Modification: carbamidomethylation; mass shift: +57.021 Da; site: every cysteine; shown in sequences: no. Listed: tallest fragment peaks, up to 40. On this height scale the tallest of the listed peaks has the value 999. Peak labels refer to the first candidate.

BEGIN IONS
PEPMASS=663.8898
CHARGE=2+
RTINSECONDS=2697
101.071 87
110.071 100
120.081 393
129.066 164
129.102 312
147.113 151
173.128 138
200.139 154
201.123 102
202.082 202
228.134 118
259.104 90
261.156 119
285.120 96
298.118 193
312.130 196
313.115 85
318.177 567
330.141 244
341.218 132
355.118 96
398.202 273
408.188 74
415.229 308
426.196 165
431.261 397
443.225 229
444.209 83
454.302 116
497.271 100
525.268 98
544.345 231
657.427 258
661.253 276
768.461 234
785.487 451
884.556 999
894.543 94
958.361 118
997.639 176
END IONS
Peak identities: y1 (147.113), y2 (261.156), y3 (318.177), y4 (431.261), y5 (544.345), y6 (657.427), y7 (785.487), y8 (884.556), y9 (997.639), b2 (129.066), b4 (330.141), b5 (443.225), y1-H2O (129.102), y7-NH3 (768.461), b4-H2O (312.130), b4-NH3 (313.115), b5-NH3 (426.196), b6-NH3 (525.268), a2 (101.071), a5 (415.229), int NI-CO (200.139), int SN (202.082), int NI (228.134), int GSN (259.104), int IVQ (341.218), int IVQL (454.302)
Suggested sequence: AGSNIVQLLIGNK (confidence 99%)
PTMs: none
Chemical formula: C58H103N17O18
Precursor mass error: -1.2 ppm
Share of listed intensity explained: 75%
Cleavages seen: 10 of 12
Protein match: Ras-related protein Rab-43 (RAB43, Q86YS6)
Residues whose order the peaks leave open: A1-G2, S3-N4

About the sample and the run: Material from Homo sapiens was analysed. The sample: run type: fraction series; strain: Hep3B; material: cells; health: hepatocellular carcinoma; method: Q Exactive, data-dependent LC-MS/MS; fraction: fraction 20. Peptide fragmentation: HCD.